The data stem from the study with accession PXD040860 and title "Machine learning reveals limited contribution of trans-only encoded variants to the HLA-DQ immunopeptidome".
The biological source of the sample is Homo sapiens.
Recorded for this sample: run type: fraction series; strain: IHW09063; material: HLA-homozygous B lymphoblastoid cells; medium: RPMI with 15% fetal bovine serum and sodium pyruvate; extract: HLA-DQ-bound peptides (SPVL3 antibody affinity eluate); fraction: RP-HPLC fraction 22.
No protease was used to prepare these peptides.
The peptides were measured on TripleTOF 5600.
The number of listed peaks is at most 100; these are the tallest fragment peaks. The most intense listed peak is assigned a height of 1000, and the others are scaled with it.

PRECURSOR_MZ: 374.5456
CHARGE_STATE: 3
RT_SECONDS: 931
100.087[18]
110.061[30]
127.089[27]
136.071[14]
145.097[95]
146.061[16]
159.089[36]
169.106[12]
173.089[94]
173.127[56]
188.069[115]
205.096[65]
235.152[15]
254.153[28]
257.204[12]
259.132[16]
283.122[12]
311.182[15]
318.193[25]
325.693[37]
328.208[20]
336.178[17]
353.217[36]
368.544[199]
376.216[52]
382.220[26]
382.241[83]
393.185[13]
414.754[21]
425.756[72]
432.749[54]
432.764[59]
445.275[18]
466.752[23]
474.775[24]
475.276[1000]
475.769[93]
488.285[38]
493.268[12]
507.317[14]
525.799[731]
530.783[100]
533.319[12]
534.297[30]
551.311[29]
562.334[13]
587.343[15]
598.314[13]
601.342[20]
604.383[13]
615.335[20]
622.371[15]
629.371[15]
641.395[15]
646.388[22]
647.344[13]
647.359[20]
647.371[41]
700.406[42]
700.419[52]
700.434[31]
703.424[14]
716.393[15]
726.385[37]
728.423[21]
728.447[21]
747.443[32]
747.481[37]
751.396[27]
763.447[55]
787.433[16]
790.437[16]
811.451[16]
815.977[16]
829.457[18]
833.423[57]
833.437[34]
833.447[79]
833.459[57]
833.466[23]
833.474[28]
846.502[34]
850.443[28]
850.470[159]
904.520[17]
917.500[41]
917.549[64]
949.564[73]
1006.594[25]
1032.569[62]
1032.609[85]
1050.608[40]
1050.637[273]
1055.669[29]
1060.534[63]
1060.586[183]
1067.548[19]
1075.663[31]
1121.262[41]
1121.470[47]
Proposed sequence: ATVGRRYLW
P(correct): 98%
Mods: none | Molecular formula: C52H80N16O12 | Calculated mass: 1120.6142 Da | Intensity explained: 49% | Bonds covered: 6 of 8 | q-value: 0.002 | From protein: Lamina-associated polypeptide 2, isoform alpha (TMPO, P42166) | Taxon: Homo sapiens | Observed mass: 1120.615 Da
Assigned peaks:
* 205.096 = y1
* 318.193 = y2
* 850.470 = y6
* 425.756 = y6²⁺
* 949.564 = y7
* 475.276 = y7²⁺
* 1050.608 = y8
* 525.799 = y8²⁺
* 173.089 = b2
* 641.395 = b6
* 917.549 = b8
* 833.437 = y6-NH3
* 466.752 = y7-NH3²⁺
* 1032.569 = y8-H2O
* 254.153 = b3-H2O
* 311.182 = b4-H2O
* 787.433 = b7-NH3
* 145.097 = a2
* 368.544 = prec-H2O³⁺
* 159.089 = imm. W